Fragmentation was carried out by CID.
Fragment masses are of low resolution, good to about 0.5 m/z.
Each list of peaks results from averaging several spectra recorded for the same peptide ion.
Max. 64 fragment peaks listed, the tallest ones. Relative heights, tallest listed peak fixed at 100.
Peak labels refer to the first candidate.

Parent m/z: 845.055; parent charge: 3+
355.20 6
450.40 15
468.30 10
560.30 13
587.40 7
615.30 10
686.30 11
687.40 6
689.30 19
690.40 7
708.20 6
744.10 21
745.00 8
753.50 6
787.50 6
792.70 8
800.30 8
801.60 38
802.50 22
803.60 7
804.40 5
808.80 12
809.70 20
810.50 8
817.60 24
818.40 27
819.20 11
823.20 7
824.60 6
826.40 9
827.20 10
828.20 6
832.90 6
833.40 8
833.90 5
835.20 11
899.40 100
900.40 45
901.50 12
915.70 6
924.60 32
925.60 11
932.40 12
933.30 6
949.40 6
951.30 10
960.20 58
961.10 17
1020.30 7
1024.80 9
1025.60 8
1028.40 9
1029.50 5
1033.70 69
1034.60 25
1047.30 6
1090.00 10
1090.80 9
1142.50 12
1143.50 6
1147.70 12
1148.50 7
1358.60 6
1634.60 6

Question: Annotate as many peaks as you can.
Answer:
b3: 355.20
y8++: 450.40
b4: 468.30
y5: 560.30
a5: 587.40
b5: 615.30
b6: 686.30
y6: 689.30
y6 isotope: 690.40
y13++: 744.10
b13++: 753.50
b7-NH3: 800.30
y14++: 801.60
b14-H2O++: 808.80
y8: 899.40
y8 isotope: 900.40
y16++: 924.60
b8: 932.40
b8 isotope: 933.30
y17++: 960.20
y9: 1028.40
y18++: 1033.70
b9: 1047.30
y19++: 1090.00
y10: 1142.50
y10 isotope: 1143.50
y20++: 1147.70
y12: 1358.60
b14: 1634.60

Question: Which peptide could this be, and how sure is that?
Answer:
1) Q(pyro)KDIFAMDDKSENEPIENEAAR (99%)